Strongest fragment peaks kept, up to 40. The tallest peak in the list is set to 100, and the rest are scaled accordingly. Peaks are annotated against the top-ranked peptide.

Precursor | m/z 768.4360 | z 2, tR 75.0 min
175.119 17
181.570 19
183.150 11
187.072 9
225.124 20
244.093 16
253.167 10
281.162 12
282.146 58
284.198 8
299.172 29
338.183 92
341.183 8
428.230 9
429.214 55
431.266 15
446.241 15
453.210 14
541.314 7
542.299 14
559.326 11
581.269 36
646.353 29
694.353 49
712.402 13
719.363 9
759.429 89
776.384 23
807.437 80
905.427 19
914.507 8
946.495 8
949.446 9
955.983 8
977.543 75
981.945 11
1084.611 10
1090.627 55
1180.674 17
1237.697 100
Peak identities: y1 175.119 | QD internal 244.093 | b2-H2O 281.162 | b2-NH3 282.146 | LK[Acetyl] internal 284.198 | b2 299.172 | y2 338.183 | b3-H2O 428.230 | b3-NH3 429.214 | K[Acetyl]FL internal 431.266 | b3 446.241 | y3 453.210 | b4-H2O 541.314 | b4-NH3 542.299 | b4 559.326 | y4 581.269 | y5 694.353 | b5-NH3 712.402 | precursor-H2O²⁺ 759.429 | y6 807.437 | y7 977.543 | y8 1090.627 | b9-H2O 1180.674 | y9 1237.697
Candidates, best first:
1) QK[Acetyl]FLK[Acetyl]LIQDYR 90%
Molecular formula: C72H114N18O19
Calculated mass: 1534.8508 Da
Intensity explained: 81%
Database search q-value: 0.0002
Protein: Protein SSO2 (SSO2, P39926)
Order not shown by the fragments: Q1-K2

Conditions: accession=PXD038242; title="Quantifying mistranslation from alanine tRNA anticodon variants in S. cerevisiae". Sample organism: Saccharomyces cerevisiae. Recorded for this sample: material: cells; medium: medium lacking leucine and uracil. The digestion used trypsin. Instrument used: Orbitrap Eclipse. Fragmentation used: HCD.